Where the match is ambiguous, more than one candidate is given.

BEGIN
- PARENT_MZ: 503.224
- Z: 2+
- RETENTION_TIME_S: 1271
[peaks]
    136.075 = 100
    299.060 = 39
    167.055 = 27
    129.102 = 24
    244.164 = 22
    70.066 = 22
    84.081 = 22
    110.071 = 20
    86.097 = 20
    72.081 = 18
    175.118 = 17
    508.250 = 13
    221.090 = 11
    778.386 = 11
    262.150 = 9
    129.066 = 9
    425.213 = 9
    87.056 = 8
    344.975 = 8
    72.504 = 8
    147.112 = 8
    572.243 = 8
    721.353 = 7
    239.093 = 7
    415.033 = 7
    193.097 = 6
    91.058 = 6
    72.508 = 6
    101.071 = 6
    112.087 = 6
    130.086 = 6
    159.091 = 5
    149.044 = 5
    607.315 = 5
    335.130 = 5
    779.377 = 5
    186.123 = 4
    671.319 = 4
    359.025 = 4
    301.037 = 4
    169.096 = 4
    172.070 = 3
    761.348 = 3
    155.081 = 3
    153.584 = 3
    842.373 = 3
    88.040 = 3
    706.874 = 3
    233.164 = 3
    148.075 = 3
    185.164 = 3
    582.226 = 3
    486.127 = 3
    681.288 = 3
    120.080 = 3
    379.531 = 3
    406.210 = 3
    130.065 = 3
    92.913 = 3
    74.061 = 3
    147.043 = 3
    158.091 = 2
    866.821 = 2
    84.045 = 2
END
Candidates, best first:
1. YGNVM(ox)YSR - 0.99
Mods: oxidation on M5; Molecular formula: C43H64N12O14S; Theoretical neutral mass: 1004.4386 Da; Intensity explained: 39%; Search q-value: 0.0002; Taxon: Nitrospira moscoviensis; Neutral mass: 1004.433 Da; Stretches of unproven order: none
Assignments:
immonium V	72.081
immonium N	87.056
immonium R-NH3	112.087
immonium Y	136.075
y1-NH3+	158.091
y1+	175.118
a2+	193.097
b2+	221.090
y2+	262.150
b3+	335.130
y3+	425.213
y4-CH4SO+	508.250
y4+	572.243
y5-CH4SO+	607.315
y5+	671.319
y6-CH4SO+	721.353
y7+	842.373

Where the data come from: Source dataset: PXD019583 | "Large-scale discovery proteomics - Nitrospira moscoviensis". The biological material was derived from Nitrospira moscoviensis. Recorded for this sample: run type: fraction series; strain: M-1; genome: NZ_CP011801.1; material: cells; medium: NOB mineral salts medium with nitrite; setting: membrane bioreactor, steady state; extract: soluble protein fraction, high pH reversed-phase fractionated; fraction: high pH fraction 3. The digestion used trypsin. The experiment used Q Exactive as its mass spectrometer.